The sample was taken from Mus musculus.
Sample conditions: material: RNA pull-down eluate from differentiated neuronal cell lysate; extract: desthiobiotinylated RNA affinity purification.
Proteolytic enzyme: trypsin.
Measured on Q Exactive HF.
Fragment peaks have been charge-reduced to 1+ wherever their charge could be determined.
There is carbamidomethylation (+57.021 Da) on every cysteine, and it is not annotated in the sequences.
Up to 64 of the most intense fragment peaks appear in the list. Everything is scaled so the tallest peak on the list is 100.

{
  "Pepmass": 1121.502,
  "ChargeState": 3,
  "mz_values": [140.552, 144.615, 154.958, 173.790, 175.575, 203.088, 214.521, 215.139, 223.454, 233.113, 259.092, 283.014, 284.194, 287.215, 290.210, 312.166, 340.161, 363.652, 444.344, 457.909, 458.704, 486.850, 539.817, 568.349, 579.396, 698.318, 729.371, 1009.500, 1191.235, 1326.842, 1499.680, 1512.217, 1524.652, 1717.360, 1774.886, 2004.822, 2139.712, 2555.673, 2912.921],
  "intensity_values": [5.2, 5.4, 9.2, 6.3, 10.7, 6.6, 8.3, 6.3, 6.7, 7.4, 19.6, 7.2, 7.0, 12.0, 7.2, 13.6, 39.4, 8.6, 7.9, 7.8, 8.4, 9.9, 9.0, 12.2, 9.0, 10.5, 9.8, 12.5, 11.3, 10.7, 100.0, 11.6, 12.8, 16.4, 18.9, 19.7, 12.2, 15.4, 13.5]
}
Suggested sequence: LYQSAGGMPGGM[+15.9949]PGGFPGGGAPPSGGASSGPTIEEVD
Estimated probability: 30%
Alternatives: LYQSAGGM[+15.9949]PGGMPGGFPGGGAPPSGGASSGPTIEEVD - 25%
Measured neutral mass: 3361.484 Da
Fragment ions (best match): 233.113 y2, 340.161 int PGGGA, 1499.680 y16, 1524.652 b16